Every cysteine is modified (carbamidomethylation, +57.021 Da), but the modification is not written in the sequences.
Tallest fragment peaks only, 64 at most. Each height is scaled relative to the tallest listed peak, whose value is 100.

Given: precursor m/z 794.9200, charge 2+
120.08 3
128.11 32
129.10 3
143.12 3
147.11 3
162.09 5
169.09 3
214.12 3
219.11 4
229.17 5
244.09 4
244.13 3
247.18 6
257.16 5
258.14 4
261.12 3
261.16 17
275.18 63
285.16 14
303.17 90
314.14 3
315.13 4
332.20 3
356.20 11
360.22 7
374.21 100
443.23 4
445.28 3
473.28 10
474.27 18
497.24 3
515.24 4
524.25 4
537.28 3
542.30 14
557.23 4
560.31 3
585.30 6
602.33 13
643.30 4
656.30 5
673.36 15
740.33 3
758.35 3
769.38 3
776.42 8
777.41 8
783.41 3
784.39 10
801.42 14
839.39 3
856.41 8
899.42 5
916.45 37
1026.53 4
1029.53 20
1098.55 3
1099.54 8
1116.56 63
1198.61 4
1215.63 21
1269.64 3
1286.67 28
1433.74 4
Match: (+42.01)-IFAVSIDQAQNVNK
Conf.: fair, 80%
Precursor neutral mass: 1587.825 Da
Fragment matches: 120.08 imm F, 128.11 a1, 129.10 y1-H2O, 147.11 y1, 214.12 internal NV, 219.11 internal FA, 244.09 internal DQ, 244.13 y2-NH3, 258.14 internal AVS, 261.16 y2, 275.18 a2, 285.16 b2-H2O, 303.17 b2, 314.14 internal AQN, 315.13 internal DQA, 356.20 b3-H2O, 360.22 y3, 374.21 b3, 445.28 a4, 473.28 b4, 474.27 y4, 542.30 b5-H2O, 560.31 b5, 585.30 y5-NH3, 602.33 y5, 673.36 y6, 784.39 y7-NH3, 801.42 y7, 899.42 y8-NH3, 916.45 y8, 1029.53 y9, 1098.55 b10-NH3, 1099.54 y10-NH3, 1116.56 y10, 1198.61 y11-NH3, 1215.63 y11, 1269.64 y12-NH3, 1286.67 y12, 1433.74 y13

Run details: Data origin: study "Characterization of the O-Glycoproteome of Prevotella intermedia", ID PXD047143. The sample is from Prevotella intermedia ATCC 25611 = DSM 20706. Digestion: trypsin. The data come from Orbitrap Fusion Lumos.